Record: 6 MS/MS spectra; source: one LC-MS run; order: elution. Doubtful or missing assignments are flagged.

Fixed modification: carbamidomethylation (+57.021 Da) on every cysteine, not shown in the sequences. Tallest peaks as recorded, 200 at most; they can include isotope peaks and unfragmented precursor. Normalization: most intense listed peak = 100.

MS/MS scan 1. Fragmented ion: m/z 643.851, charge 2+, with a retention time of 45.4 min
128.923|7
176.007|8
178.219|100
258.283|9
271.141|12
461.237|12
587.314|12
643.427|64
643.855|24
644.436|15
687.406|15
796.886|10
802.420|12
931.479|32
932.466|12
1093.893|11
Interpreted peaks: 931.479 y9, 643.855 parent^2, 461.237 y5, 587.314 y10^2, 802.420 y8
Peptide candidates:
#1 LK(+114.04)ELEVAEGGK - 0.90
Elemental formula: C55H95N15O20; From protein: Hsp90 co-chaperone Cdc37 (CDC37, Q16543); Stretches of unproven order: L4-V6, A7-K11

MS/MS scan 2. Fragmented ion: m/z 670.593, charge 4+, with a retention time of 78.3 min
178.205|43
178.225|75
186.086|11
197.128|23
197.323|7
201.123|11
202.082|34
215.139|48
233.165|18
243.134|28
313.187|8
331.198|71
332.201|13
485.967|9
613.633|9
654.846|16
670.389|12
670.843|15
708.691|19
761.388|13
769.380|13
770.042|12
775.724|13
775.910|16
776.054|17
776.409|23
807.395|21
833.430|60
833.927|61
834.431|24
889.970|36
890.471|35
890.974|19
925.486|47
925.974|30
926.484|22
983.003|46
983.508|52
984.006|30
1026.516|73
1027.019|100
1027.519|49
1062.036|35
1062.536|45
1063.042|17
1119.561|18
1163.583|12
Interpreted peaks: 1027.019 y17^2 M+1, 1026.516 y17^2, 331.198 y3, 833.927 y13^2 M+1, 833.430 y13^2, 983.508 y16^2 M+1, 1027.519 y17^2 M+2, 215.139 a2, 925.486 y15^2, 983.003 y16^2, 1062.536 y18^2 M+1, 889.970 y14^2, 1062.036 y18^2, 890.471 y14^2 M+1, 202.082 int SN, 984.006 y16^2 M+2, 243.134 b2, 834.431 y13^2 M+2, 776.409 y12^2 M+1, 890.974 y14^2 M+2, 1063.042 y18^2 M+2, 654.846 y11^2, 775.910 y12^2, 332.201 y3 M+1, 186.086 int NA, 201.123 int IS, 313.187 y3-H2O
Peptide candidates:
#1 ELISNASDALDK(+114.04)IRYESLTDPSK - 0.90
Elemental formula: C114H187N31O43; Stretches of unproven order: E1-L2, I3-N5, I13-D20, P21-K23

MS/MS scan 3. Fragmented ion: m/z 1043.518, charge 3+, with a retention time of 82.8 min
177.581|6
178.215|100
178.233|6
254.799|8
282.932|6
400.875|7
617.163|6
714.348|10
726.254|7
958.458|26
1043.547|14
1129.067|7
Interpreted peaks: 958.458 y9, 714.348 y7, 1129.067 y20^2
Peptide candidates:
#1 SINK(+114.04)LDSPDPFKLNDPFQPFPGNDSPK - 0.40
#2 SINKLDSPDPFK(+114.04)LNDPFQPFPGNDSPK - 0.20
The peaks do not settle the modification site.

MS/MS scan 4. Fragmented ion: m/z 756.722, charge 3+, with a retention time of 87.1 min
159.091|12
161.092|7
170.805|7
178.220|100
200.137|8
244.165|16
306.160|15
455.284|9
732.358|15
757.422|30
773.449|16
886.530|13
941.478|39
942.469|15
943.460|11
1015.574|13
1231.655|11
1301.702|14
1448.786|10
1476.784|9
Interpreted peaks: 773.449 y6, 1301.702 y11, 886.530 y7, 1015.574 y8, 161.092 a2
Peptide candidates:
#1 STGEAFVQFASQEIAEK(+114.04)ALK - 0.85
Elemental formula: C100H158N26O34; Stretches of unproven order: S1-F9, A10-Q12, A15-K20

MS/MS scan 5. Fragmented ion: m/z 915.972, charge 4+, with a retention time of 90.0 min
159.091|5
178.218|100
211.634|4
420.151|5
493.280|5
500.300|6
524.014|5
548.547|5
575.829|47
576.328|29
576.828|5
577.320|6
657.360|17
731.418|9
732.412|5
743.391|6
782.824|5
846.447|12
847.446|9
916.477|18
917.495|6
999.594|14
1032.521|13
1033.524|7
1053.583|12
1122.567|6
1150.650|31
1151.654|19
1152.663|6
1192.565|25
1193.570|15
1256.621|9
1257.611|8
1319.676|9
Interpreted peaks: 575.829 y12^2, 1150.650 y12, 576.328 y12^2 M+1, 1192.565 b9, 1151.654 y12 M+1, 657.360 y7, 1193.570 b9 M+1, 1032.521 b8, 1053.583 y11, 846.447 b7, 731.418 b6, 847.446 b7 M+1, 1033.524 b8 M+1, 1152.663 y12 M+2, 159.091 imm(W), 576.828 y12^2 M+2
Peptide candidates:
#1 RSIQFVDWCPTGFK(+114.04)VGINYQPPTVVPGGDLAK - 0.60

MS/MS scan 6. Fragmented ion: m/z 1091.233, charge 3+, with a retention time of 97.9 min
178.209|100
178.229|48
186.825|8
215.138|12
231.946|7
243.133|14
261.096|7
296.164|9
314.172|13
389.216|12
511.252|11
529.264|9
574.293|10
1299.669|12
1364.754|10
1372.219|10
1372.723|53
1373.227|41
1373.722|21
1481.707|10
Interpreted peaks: 243.133 b2, 314.172 b3, 389.216 y2, 215.138 a2, 511.252 b5-H2O, 1372.219 y25^2, 574.293 y4, 529.264 b5, 296.164 b3-H2O
Peptide candidates:
#1 ELASQPDVDGFLVGGASLKPEFVDIINAK(+114.04)Q - 0.60

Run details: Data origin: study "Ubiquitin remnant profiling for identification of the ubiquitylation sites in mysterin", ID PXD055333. Sample origin: Homo sapiens. The study maps ubiquitylation sites in the ubiquitin ligase mysterin by ubiquitin remnant (K-ε-GG) profiling. HEK293T cells transiently expressed FLAG-tagged wild-type mysterin or its RING finger, RZ finger, ATPase, or combined mutants, or an empty mock control, each in duplicate. Conditions of this sample: strain: HEK293T; material: cells; genotype: mysterin RING finger mutant (H4014N) overexpression; extract: K-ε-GG ubiquitin remnant peptide enrichment. Digestion protease: trypsin. Spectra were recorded on Orbitrap Fusion Lumos using HCD fragmentation.